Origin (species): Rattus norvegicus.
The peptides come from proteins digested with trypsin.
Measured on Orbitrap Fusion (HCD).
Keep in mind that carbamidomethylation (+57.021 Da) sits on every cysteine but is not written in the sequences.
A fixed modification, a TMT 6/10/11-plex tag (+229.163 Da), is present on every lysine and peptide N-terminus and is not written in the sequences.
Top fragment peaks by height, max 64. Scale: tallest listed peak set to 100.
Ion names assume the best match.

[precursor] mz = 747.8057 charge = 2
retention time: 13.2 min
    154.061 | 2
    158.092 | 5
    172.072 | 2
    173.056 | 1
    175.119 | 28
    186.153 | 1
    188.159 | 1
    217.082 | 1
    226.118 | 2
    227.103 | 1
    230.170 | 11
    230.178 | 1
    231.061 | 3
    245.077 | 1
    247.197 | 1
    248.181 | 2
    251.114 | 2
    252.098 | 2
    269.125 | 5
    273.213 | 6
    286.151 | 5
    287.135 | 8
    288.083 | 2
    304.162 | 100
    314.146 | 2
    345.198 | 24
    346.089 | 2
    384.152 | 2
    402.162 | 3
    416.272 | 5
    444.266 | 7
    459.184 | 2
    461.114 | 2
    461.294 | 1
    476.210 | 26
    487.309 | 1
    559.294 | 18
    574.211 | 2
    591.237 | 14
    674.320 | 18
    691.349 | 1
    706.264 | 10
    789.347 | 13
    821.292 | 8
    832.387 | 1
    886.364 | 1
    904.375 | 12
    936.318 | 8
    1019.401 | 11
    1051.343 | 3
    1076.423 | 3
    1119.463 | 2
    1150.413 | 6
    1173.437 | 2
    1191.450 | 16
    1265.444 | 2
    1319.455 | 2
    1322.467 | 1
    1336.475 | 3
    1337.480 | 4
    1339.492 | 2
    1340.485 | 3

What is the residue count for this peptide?
It contains 11 residues.

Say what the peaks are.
{"y1": 175.119, "y2": 304.162, "y4": 476.210, "y5": 591.237, "y6": 706.264, "y7": 821.292, "y8": 936.318, "y9": 1051.343, "y10": 1150.413, "b1": 345.198, "b2": 444.266, "b3": 559.294, "b4": 674.320, "b5": 789.347, "b6": 904.375, "b7": 1019.401, "b8": 1076.423, "b9": 1191.450, "y1-NH3": 158.092, "y2-H2O": 286.151, "y2-NH3": 287.135, "y3-NH3": 402.162, "y4-NH3": 459.184, "y5-NH3": 574.211, "b6-H2O": 886.364, "b9-H2O": 1173.437, "a2": 416.272, "int DG": 173.056, "int DE-CO": 217.082, "int DD": 231.061, "int DE": 245.077, "int DDG": 288.083, "int DDD": 346.089, "int DDDD": 461.114, "whole tag": 230.170}

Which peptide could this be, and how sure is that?
#1 DVDDDDDGDER (near certain)

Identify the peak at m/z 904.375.
m/z 904.375, ion b6, the first 6 residues (DVDDDD), charge 1+.

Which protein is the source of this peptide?
ATP-binding cassette sub-family F member 1 (Abcf1, Q6MG08), residues 85 to 95.